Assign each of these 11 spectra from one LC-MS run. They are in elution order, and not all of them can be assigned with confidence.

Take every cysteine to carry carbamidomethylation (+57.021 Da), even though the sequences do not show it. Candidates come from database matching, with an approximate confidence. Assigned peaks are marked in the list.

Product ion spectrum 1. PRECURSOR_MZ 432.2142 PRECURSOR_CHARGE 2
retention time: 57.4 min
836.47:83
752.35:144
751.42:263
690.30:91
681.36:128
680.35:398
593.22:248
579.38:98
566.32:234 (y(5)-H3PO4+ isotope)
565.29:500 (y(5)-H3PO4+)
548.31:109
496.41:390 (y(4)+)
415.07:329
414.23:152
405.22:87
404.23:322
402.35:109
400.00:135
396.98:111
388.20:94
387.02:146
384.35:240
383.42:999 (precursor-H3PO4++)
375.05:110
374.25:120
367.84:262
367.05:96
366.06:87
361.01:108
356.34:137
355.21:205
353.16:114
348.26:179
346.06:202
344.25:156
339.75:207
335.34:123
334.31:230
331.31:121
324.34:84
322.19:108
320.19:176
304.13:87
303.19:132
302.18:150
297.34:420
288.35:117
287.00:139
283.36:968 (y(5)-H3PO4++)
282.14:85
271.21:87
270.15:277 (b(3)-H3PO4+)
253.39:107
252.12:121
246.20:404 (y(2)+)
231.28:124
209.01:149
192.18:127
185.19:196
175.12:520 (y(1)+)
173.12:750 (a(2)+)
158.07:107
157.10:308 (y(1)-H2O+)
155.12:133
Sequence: SLS[Phospho]LHAR
Assignment confidence: probable, 90%
Not ruled out: S[Phospho]LSLHAR - outside chance, 10%
Modified residues: phosphorylation on S3
Intensity explained: 39%
Order taken from the database: S1-S3, L4-H5

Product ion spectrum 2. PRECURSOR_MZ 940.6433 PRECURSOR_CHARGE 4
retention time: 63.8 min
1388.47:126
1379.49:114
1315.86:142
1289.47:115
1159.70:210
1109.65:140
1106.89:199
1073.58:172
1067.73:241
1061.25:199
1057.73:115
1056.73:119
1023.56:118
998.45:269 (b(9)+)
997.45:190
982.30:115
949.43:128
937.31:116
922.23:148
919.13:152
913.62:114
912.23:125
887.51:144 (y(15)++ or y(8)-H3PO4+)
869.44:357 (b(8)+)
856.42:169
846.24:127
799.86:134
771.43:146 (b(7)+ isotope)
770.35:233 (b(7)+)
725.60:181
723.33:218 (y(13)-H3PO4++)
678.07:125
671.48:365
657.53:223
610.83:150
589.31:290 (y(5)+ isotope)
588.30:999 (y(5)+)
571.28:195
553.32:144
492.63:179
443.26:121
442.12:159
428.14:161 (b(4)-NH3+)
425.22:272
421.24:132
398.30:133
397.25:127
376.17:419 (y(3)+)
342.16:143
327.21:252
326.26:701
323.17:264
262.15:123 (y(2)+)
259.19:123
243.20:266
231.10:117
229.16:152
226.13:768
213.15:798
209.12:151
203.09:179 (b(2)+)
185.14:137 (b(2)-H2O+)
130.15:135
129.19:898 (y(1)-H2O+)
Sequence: SDNKPDIVEEETEENKEDDSNNDKEST[Phospho]PDNDK
Assignment confidence: uncertain, 60%
Not ruled out: SDNKPDIVEEETEENKEDDSNNDKES[Phospho]TPDNDK - outside chance, 25%; SDNKPDIVEEETEENKEDDS[Phospho]NNDKESTPDNDK - outside chance, 5%

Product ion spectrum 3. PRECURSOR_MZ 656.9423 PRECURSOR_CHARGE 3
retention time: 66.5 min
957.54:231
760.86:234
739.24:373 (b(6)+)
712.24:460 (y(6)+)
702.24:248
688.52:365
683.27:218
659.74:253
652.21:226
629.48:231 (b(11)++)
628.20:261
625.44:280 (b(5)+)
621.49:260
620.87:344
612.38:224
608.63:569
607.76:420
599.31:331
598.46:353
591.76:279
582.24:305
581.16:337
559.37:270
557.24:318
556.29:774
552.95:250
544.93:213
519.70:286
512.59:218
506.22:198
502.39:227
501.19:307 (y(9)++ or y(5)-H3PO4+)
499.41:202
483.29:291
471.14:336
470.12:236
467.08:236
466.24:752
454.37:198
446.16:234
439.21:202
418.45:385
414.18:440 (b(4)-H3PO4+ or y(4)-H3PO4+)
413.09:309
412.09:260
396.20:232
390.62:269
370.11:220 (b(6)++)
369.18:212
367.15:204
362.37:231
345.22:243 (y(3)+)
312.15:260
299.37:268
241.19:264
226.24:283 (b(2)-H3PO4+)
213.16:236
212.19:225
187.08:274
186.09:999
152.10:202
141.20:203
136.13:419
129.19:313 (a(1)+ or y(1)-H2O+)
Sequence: RS[Phospho]STINNDSDSLSS[Phospho]PTK
Assignment confidence: outside chance, 15%
Not ruled out: RSSTINNDS[Phospho]DSLSS[Phospho]PTK - outside chance, 10%; RSS[Phospho]TINNDSDSLSS[Phospho]PTK - outside chance, 10%; RSST[Phospho]INNDSDSLSS[Phospho]PTK - outside chance, 10%; something unlisted - uncertain, 55%

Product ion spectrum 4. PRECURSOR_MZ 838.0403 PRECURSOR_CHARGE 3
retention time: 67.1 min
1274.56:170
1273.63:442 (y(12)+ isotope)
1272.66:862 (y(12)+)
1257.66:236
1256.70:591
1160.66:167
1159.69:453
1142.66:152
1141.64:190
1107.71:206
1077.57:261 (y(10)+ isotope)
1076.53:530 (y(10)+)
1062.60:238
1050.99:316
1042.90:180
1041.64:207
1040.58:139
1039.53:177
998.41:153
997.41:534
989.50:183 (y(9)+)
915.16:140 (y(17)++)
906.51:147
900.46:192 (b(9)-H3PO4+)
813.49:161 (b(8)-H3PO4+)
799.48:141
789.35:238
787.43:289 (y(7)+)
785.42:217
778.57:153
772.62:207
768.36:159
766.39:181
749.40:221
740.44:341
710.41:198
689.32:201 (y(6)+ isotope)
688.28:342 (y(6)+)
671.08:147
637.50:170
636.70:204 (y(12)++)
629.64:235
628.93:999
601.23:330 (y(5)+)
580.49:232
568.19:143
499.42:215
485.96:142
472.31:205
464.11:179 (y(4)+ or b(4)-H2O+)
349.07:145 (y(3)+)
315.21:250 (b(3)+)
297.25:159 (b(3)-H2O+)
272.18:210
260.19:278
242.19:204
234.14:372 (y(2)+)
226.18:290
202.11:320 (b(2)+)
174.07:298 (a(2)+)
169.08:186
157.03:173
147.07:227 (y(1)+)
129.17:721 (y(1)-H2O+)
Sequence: NSLS[Phospho]SDNLSNKPVSSDVSHDDSK
Assignment confidence: uncertain, 55%
Not ruled out: NSLSS[Phospho]DNLSNKPVSSDVSHDDSK - outside chance, 30%; NSLSSDNLS[Phospho]NKPVSSDVSHDDSK - outside chance, 10%

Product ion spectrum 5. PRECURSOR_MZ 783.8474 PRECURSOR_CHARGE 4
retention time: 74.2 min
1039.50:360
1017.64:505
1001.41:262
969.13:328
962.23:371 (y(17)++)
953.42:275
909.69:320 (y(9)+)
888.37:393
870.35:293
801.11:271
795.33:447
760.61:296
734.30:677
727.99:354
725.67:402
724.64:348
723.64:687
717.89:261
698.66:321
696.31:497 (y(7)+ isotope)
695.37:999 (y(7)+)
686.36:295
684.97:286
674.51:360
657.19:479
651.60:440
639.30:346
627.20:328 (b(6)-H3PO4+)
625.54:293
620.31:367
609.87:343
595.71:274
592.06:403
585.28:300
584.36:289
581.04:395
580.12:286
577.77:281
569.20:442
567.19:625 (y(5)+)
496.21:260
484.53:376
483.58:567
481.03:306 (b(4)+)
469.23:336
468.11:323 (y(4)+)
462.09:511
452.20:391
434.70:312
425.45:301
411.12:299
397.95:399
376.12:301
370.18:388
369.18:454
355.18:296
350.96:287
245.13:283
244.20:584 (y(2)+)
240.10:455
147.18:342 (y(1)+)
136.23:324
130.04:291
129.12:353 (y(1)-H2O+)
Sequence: QANS[Phospho]DENNEQEEQQEKIEDVGAVSHPK
Assignment confidence: probable, 90%
Modified residues: phosphorylation on S4
Intensity explained: 21%
Order taken from the database: Q1-S4, D5-Q10, E11-E18, D19-V20, G21-A22, S24-H25

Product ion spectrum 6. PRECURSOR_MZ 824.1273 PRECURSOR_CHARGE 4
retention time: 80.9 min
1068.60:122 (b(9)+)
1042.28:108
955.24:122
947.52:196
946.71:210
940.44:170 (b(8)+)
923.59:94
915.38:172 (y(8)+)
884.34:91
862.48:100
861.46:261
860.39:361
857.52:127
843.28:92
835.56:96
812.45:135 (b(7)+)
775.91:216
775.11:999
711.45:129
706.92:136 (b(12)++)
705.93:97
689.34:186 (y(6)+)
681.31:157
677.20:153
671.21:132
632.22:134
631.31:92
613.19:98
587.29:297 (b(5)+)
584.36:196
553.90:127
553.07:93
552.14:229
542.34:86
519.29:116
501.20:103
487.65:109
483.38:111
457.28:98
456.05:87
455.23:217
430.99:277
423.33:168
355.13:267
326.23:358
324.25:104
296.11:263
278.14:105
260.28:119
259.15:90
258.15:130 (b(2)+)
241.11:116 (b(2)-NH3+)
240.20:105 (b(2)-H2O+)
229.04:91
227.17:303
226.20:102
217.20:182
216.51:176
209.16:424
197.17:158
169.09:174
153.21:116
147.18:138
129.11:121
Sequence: KEEEAPQQQQSEQQPEQGEAVPEPVEEES
Assignment confidence: probable, 90%
Modified residues: none
Intensity explained: 14%
Order taken from the database: K1-E2, E3-A5, P6-Q7, Q10-E12, Q13-V21, P22-E23, P24-S29

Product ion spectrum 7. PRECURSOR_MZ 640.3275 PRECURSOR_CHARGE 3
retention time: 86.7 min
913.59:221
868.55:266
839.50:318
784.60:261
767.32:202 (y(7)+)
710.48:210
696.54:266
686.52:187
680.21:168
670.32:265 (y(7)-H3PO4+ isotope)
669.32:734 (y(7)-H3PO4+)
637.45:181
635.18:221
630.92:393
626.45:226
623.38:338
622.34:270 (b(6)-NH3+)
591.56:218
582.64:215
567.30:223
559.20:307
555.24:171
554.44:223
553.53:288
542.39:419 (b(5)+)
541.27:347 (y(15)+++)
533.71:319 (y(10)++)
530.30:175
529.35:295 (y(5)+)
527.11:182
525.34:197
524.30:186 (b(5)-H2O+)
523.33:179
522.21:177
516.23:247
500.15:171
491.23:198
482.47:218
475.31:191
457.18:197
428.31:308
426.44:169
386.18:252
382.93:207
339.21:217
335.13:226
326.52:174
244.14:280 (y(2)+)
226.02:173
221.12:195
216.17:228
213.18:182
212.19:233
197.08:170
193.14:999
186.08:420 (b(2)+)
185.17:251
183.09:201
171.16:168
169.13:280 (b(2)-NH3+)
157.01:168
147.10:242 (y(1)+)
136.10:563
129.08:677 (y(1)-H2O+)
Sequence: ANLDKPITEGIAS[Phospho]PTSPK
Assignment confidence: favoured, 80%
Not ruled out: ANLDKPITEGIASPTS[Phospho]PK - outside chance, 15%

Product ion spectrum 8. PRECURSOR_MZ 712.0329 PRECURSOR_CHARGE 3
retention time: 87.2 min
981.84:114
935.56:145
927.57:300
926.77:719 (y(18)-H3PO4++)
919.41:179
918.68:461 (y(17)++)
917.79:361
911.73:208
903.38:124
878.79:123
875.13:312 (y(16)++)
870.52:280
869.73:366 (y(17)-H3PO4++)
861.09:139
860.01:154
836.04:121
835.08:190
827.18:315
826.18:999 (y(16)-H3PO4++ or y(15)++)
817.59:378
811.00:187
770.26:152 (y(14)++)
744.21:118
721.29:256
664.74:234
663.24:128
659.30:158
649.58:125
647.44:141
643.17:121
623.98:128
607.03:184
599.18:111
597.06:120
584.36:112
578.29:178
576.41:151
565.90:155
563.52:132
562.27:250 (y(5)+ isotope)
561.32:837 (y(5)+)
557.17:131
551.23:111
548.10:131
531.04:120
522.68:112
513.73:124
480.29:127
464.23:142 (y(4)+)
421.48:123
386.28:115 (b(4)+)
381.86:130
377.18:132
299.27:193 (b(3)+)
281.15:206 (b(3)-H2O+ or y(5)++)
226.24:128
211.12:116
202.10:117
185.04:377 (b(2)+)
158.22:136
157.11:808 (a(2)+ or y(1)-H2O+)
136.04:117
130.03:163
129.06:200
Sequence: AINSPIIRPSSS[Phospho]NGVPTTSR
Assignment confidence: outside chance, 35%
Not ruled out: AINSPIIRPSS[Phospho]SNGVPTTSR - outside chance, 30%; AINSPIIRPS[Phospho]SSNGVPTTSR - outside chance, 20%; AINS[Phospho]PIIRPSSSNGVPTTSR - outside chance, 5%

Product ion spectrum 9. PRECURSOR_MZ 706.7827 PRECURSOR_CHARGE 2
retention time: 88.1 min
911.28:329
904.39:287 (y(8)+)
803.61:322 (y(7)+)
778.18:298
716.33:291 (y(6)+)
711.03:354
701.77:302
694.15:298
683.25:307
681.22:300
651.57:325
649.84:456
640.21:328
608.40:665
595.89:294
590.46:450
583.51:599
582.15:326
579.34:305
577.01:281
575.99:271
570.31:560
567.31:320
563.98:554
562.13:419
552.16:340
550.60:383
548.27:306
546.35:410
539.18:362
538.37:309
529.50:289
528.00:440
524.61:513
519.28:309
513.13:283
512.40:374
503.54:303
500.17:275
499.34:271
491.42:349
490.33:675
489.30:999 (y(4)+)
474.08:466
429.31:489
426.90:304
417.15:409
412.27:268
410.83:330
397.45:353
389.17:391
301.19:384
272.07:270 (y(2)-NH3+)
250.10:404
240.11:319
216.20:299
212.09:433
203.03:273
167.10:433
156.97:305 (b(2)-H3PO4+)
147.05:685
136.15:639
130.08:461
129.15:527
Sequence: S[Phospho]SSS[Phospho]TSNLSLNR
Assignment confidence: outside chance, 20%
Not ruled out: SS[Phospho]S[Phospho]STSNLSLNR - outside chance, 20%; S[Phospho]SS[Phospho]STSNLSLNR - outside chance, 20%; SS[Phospho]SS[Phospho]TSNLSLNR - outside chance, 20%; something unlisted - outside chance, 20%

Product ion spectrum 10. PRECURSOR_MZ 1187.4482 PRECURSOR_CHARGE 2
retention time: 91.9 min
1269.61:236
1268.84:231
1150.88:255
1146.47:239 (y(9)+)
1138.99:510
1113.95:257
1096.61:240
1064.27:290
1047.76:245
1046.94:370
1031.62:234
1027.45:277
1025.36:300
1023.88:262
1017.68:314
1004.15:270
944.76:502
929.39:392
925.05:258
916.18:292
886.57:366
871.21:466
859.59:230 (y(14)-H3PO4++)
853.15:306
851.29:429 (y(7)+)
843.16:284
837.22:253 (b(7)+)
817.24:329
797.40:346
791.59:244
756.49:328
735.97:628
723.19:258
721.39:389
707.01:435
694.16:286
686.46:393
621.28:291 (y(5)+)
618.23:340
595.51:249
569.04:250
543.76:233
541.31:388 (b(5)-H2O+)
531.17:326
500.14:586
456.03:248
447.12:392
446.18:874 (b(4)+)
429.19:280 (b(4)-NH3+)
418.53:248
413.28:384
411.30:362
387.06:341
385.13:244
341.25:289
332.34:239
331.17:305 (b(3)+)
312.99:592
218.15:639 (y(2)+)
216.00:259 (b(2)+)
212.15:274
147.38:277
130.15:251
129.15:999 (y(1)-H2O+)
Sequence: SKDDIYDFEDNT[Phospho]DDECNAK
Assignment confidence: favoured, 70%
Not ruled out: SKDDIY[Phospho]DFEDNTDDECNAK - outside chance, 25%

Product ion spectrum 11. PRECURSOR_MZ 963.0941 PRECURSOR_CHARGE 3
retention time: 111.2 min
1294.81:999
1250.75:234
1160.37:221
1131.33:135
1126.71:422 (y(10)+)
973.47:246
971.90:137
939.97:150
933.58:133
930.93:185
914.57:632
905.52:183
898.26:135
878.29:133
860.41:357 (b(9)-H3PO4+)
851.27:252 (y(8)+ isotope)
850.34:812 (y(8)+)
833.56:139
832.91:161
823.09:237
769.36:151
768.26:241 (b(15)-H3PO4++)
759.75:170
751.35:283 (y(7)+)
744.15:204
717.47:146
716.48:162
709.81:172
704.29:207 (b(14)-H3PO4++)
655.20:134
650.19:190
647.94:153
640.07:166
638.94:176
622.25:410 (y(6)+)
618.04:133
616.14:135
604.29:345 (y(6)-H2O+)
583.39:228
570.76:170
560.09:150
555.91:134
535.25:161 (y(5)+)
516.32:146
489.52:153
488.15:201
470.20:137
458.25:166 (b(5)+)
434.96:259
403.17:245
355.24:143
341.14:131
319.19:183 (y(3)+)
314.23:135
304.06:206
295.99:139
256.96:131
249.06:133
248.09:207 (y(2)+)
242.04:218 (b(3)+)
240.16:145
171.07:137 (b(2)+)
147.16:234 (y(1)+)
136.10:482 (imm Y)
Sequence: VAASETFT[Phospho]ATSEDDQQYIVESSEATK
Assignment confidence: outside chance, 30%
Not ruled out: VAASET[Phospho]FTATSEDDQQYIVESSEATK - outside chance, 25%; VAASETFTATS[Phospho]EDDQQYIVESSEATK - outside chance, 25%; VAAS[Phospho]ETFTATSEDDQQYIVESSEATK - outside chance, 10%

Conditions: Origin (species): Saccharomyces cerevisiae. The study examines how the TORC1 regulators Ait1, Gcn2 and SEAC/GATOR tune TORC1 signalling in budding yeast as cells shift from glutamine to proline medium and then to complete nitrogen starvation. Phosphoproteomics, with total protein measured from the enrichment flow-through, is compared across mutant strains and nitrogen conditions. Proteins were proteolysed with trypsin. Run on Orbitrap Fusion Lumos. Fragment masses are of low resolution, good to about 0.5 m/z.